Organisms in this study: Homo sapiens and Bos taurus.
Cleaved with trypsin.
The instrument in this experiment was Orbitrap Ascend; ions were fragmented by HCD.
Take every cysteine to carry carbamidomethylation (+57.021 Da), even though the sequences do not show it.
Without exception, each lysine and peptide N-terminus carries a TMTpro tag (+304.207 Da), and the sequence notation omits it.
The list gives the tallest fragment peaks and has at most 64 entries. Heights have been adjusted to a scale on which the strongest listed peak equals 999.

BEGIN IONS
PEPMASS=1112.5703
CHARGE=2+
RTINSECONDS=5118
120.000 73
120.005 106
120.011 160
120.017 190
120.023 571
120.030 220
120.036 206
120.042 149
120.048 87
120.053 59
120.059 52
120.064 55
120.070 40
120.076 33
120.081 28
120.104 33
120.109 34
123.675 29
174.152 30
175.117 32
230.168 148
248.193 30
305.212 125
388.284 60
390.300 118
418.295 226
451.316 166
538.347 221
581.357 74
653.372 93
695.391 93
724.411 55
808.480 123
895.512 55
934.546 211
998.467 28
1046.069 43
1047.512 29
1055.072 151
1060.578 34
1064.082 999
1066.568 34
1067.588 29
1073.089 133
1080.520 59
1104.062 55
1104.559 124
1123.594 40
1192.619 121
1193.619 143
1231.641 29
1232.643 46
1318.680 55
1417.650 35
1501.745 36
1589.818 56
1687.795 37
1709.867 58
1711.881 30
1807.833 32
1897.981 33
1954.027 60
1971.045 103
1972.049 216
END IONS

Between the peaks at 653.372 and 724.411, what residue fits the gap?
A gap of 71.039 fits alanine (A), residue mass 71.037.

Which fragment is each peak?
whole tag (305.212), a1 (390.300), b1 (418.295), y1 (451.316), y2 (538.347), b2 (581.357), y3 (653.372), b3 (695.391), y4 (724.411), b4 (808.480), b5 (895.512), y6 (934.546), y8-H3PO4 (1060.578), b7 (1066.568), precursor-NH3(2+) (1104.062), precursor-NH3(2+) iso1 (1104.559), b8 (1123.594), b9-H3PO4 (1192.619), b9-H3PO4 iso1 (1193.619), y10-H3PO4 (1231.641), y11-H3PO4 (1318.680)

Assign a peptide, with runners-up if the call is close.
IYNISGNGS[Phospho]PLADSK (confidence 99%)

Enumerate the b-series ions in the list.
b1, b2, b3, b4, b5, b7 and b8.

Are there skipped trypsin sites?
None were missed.

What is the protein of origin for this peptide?
Borealin (CDCA8, Q53HL2, Homo sapiens), residues 211 to 225.